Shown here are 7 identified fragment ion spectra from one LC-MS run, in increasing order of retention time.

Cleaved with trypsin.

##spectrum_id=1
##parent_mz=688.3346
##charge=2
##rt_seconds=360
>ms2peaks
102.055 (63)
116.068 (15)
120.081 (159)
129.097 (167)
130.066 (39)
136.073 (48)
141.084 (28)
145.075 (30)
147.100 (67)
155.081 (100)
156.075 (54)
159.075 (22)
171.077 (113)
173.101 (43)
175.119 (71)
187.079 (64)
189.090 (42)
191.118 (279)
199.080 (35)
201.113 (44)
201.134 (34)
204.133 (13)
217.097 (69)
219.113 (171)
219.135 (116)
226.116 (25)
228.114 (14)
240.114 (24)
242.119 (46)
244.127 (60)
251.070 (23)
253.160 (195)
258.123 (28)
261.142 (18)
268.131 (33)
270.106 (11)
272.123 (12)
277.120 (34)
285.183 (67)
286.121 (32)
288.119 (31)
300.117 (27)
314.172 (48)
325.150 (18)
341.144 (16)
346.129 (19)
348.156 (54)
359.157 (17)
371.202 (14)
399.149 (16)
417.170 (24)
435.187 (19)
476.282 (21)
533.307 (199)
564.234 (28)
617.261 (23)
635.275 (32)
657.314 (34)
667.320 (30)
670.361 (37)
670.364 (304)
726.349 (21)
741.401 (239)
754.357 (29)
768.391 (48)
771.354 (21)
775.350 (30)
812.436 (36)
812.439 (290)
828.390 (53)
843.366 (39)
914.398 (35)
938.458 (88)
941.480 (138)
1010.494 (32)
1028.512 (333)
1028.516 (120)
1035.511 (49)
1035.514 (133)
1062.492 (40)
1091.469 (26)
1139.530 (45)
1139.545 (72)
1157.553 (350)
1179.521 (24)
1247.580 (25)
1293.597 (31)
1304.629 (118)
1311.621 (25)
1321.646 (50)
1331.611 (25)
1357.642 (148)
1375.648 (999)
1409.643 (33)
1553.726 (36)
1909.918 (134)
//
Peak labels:
- 102.055: imm(E)
- 120.081: imm(F)
- 175.119: y(1)
- 191.118: a(2)
- 219.113: b(2)
- 270.106: int. SEA-H2O
- 272.123: int. EAA
- 288.119: int. SEA
- 348.156: b(3)
- 359.157: int. SEAA
- 371.202: y(7) 2+
- 435.187: b(4)
- 476.282: y(4)
- 533.307: y(5)
- 564.234: b(5)
- 617.261: b(6)-H2O
- 635.275: b(6)
- 670.364: y(6)
- 741.401: y(7)
- 812.436: y(8)
- 843.366: b(8)
- 941.480: y(9)
- 1010.494: y(10)-H2O
- 1028.512: y(10)
- 1139.545: y(11)-H2O
- 1157.553: y(11)
- 1304.629: y(12)
Candidate: AFESEAAHGTVTR [99%]
Bond coverage: 10 of 12; Order taken from the database: T10-T12

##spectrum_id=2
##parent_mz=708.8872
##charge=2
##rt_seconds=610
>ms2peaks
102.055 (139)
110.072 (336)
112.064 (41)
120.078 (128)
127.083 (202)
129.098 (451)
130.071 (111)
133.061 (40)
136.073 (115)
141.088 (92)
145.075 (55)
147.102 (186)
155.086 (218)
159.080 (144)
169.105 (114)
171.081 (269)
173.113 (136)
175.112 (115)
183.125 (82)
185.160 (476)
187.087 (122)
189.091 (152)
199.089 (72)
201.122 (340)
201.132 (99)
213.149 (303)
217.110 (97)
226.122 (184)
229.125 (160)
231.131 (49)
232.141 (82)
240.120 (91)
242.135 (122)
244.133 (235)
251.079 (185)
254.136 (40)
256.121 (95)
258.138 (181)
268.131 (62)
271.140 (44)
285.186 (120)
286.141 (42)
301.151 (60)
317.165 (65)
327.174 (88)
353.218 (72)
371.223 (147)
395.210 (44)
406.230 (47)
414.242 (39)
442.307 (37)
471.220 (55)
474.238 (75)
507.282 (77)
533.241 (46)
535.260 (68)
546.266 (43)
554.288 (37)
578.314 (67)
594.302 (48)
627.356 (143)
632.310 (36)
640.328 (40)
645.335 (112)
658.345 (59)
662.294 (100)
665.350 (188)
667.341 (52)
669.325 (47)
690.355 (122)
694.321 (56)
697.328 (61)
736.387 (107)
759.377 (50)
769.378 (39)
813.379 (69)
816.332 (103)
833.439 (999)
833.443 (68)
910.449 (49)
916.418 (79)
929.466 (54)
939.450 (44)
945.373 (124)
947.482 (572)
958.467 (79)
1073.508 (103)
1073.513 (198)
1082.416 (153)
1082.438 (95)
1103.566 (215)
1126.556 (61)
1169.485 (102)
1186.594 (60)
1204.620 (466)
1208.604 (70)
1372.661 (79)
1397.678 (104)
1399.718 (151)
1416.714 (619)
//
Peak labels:
- 201.122: y(2)-NH3
- 271.140: int. GVN
- 353.218: b(4)-H2O
- 371.223: b(4)
- 406.230: y(4)
- 474.238: y(10) 2+
- 507.282: y(5)
- 578.314: y(6)
- 594.302: y(13)-NH3 2+
- 665.350: y(7)
- 736.387: y(8)
- 833.439: y(9)
- 929.466: y(10)-H2O
- 947.482: y(10)
- 1103.566: y(12)
- 1186.594: y(13)-H2O
- 1204.620: y(13)
Candidate: IVTGVNPASATSTAK [99%]
Bond coverage: 10 of 14; Order taken from the database: I1-V2, S12-K15

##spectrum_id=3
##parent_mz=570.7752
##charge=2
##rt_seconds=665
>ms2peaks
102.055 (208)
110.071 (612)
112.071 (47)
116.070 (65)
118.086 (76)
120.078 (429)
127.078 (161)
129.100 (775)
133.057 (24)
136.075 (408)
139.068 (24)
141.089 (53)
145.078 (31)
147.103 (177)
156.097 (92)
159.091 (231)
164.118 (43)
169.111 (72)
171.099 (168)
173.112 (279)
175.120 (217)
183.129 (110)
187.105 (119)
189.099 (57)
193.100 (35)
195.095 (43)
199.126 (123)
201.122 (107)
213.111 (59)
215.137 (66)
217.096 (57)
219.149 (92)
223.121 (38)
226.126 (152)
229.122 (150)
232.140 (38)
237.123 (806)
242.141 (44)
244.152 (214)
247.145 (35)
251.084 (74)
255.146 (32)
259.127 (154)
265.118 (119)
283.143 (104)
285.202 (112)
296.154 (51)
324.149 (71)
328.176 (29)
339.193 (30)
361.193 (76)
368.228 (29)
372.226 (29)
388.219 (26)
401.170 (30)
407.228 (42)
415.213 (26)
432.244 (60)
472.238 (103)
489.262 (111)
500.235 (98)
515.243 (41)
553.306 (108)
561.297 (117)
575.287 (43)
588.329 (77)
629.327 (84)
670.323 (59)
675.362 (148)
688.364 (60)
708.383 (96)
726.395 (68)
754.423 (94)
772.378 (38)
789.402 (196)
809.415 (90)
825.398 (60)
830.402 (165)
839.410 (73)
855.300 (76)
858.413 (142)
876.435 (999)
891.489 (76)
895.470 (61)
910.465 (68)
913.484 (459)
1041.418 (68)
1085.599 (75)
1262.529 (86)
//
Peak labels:
- 136.075: imm(Y)
- 159.091: imm(W)
- 175.120: y(1)
- 237.123: a(2)
- 265.118: b(2)
- 361.193: y(2)
- 472.238: y(3)-NH3
- 489.262: y(3)
- 588.329: y(4)
- 675.362: y(5)
- 772.378: y(6)-NH3
- 789.402: y(6)
- 858.413: y(7)-H2O
- 876.435: y(7)
Candidate: TYSNSVQWR [99%]
Bond coverage: 7 of 8; Order taken from the database: T1-Y2

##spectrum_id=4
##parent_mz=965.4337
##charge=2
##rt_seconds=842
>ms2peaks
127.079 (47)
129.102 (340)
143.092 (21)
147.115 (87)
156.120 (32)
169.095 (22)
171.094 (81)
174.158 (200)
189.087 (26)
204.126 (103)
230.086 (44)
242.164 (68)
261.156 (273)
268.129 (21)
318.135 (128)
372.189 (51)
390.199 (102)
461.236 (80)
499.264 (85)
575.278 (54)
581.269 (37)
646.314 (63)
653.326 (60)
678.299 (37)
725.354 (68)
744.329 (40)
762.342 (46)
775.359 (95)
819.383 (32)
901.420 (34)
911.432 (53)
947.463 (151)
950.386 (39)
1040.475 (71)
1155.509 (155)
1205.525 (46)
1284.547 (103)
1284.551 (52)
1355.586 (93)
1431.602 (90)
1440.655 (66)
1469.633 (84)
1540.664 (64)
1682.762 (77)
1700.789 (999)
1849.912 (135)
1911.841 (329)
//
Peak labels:
- 129.102: y(1)-H2O
- 147.115: y(1)
- 261.156: y(3)
- 372.189: y(4)-H2O
- 390.199: y(4)
- 461.236: y(5)
- 499.264: b(4)
- 575.278: y(6)
- 646.314: y(7)
- 678.299: b(11) 2+
- 725.354: b(6)
- 775.359: y(8)
- 911.432: b(7)
- 1040.475: b(8)
- 1155.509: b(9)
- 1284.551: b(10)
- 1355.586: b(11)
- 1431.602: y(13)
- 1469.633: b(12)
- 1540.664: b(13)
- 1682.762: y(15)-H2O
- 1700.789: y(15)
Candidate: NDIRPEWEDEANAEGGK [99%]
Bond coverage: 12 of 16; Order taken from the database: N1-D2, I3-R4, P5-E6

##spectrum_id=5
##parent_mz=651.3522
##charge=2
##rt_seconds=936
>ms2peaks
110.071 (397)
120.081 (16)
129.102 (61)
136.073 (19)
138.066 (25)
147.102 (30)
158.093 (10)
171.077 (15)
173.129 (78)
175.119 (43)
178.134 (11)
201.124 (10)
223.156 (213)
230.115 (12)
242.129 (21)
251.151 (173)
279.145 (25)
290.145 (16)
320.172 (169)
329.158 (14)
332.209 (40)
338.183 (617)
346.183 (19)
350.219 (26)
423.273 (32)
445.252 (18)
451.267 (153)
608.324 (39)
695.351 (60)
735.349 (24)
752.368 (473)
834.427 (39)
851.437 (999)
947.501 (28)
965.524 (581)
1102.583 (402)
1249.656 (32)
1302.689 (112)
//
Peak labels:
- 110.071: imm(H)
- 158.093: y(1)-NH3
- 173.129: a(2)
- 175.119: y(1)
- 201.124: b(2)
- 223.156: int. IH-CO
- 251.151: int. IH
- 320.172: b(3)-H2O
- 329.158: y(3)-NH3
- 338.183: b(3)
- 346.183: y(3)
- 350.219: int. HIV
- 423.273: a(4)
- 445.252: y(4)
- 451.267: b(4)
- 695.351: y(6)
- 735.349: y(7)-NH3
- 752.368: y(7)
- 851.437: y(8)
- 947.501: y(9)-NH3
Candidate: SIHIVGSYVGNR [99%]
Bond coverage: 8 of 11; Order taken from the database: S1-I2, S7-Y8, G10-N11

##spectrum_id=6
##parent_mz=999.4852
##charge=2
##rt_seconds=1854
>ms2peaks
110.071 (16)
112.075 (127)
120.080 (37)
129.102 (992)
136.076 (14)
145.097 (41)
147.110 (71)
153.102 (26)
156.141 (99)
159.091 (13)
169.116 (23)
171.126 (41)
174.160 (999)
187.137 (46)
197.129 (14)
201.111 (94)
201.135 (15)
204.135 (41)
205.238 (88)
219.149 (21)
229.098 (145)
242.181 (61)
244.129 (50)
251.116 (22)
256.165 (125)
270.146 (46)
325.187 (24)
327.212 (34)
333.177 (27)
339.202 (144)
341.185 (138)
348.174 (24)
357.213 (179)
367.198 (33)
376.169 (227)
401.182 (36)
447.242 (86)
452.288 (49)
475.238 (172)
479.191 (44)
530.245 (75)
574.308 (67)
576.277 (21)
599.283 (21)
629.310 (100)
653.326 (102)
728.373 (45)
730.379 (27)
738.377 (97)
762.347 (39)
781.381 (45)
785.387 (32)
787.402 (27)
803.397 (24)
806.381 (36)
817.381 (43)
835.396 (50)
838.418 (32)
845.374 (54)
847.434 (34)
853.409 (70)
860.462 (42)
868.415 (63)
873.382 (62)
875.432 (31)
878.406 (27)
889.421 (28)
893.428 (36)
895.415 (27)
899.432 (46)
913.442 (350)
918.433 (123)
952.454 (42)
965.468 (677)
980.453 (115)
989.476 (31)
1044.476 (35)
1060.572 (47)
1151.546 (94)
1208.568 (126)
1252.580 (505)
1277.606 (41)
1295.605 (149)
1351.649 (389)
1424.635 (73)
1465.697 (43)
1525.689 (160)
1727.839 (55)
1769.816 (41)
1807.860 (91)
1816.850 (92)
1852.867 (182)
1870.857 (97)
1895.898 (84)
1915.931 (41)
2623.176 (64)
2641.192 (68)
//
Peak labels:
- 120.080: imm(F)
- 129.102: y(1)-H2O
- 136.076: imm(Y)
- 145.097: a(2)
- 147.110: y(1)
- 256.165: int. VVG
- 270.146: b(3)
- 333.177: y(3)
- 376.169: int. PMF
- 401.182: b(4)
- 475.238: int. PMFV
- 530.245: b(5)-H2O
- 574.308: int. PMFVV
- 629.310: b(6)-H2O
- 728.373: b(7)-H2O
- 738.377: y(6)
- 785.387: b(8)-H2O
- 803.397: b(8)
- 835.396: y(7)-H2O
- 853.409: y(7)
- 913.442: y(16) 2+
- 1252.580: y(11)
- 1351.649: y(12)
- 1807.860: y(16)-H2O
Candidate: TAPMFVVGVNEDKYNGEK [99%]
Bond coverage: 10 of 17; Order taken from the database: T1-A2, F5-V6, V9-E11, K13-N15, G16-E17

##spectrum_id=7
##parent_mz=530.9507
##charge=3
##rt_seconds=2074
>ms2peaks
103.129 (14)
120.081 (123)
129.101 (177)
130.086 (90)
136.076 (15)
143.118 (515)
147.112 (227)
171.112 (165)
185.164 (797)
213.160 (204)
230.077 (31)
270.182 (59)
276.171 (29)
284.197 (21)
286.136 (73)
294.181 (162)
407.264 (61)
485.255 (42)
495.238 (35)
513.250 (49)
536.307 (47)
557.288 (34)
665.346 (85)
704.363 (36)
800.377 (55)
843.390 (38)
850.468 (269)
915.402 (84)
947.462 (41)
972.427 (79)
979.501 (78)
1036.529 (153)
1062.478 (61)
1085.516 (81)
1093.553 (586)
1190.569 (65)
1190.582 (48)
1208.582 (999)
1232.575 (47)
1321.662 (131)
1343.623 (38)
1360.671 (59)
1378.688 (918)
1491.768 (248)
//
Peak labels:
- 120.081: imm(F)
- 129.101: y(1)-H2O
- 130.086: y(1)-NH3
- 143.118: int. LG-CO
- 147.112: y(1)
- 171.112: int. LG
- 185.164: a(2)
- 213.160: b(2)
- 230.077: int. DGG
- 270.182: b(3)
- 276.171: y(2)-H2O
- 284.197: int. LGI
- 294.181: y(2)
- 407.264: y(3)
- 536.307: y(4)
- 665.346: y(5)
- 850.468: y(7)
- 979.501: y(8)
- 1036.529: y(9)
- 1093.553: y(10)
- 1190.569: y(11)-H2O
- 1208.582: y(11)
- 1321.662: y(12)
- 1360.671: y(13)-H2O
- 1378.688: y(13)
- 1491.768: y(14)
Candidate: VLGIDGGEGKEELFK [99%]
Bond coverage: 13 of 14; Order taken from the database: G9-K10